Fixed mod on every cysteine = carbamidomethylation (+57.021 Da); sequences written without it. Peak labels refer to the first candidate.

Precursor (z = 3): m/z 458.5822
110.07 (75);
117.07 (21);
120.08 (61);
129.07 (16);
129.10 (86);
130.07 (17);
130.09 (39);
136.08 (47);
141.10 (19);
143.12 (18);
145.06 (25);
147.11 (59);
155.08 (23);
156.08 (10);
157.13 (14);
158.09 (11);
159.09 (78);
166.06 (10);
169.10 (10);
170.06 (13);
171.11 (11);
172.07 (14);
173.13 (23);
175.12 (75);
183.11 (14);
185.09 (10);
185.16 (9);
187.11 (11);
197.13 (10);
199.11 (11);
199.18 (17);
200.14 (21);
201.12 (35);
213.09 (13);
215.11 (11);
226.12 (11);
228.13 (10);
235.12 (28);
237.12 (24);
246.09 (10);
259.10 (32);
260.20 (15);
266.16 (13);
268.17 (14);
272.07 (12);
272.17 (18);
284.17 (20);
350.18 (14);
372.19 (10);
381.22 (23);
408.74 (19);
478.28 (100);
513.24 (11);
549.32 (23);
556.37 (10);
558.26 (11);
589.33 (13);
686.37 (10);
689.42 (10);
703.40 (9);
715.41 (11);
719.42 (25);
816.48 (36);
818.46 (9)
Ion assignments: {"y1": 147.11, "y2": 284.17, "y3": 381.22, "y4": 478.28, "y5": 549.32, "y7": 719.42, "y8": 816.48, "y8^2": 408.74, "b2": 145.06, "b3": 259.10, "b5": 558.26, "y1-18": 129.10, "y1-17": 130.09, "y2-18": 266.16, "a2": 117.07, "int. AP-28": 141.10, "int. GL-28": 143.12, "int. PG": 155.08, "int. AP": 169.10, "int. GL": 171.11, "int. GN": 172.07, "int. NL-28": 200.14, "int. NL": 228.13, "int. PH": 235.12, "int. PGL": 268.17, "imm. H": 110.07, "imm. W": 159.09}
Leading candidate: SGNLWPGLAPPHK, secure, 99%
PTMs: none
Calculated mass: 1372.7252 Da
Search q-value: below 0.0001
From protein: Ubiquitin carboxyl-terminal hydrolase 33 (USP33, Q8TEY7)
Taxon: Homo sapiens
Observed mass: 1372.725 Da
Stretches of unproven order: S1-G2, L4-W5, G7-L8

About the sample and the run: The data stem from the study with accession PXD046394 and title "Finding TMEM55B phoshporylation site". Source organism: Homo sapiens. Cleaved with trypsin. The spectra come from Orbitrap Fusion Lumos, and fragmentation was by HCD.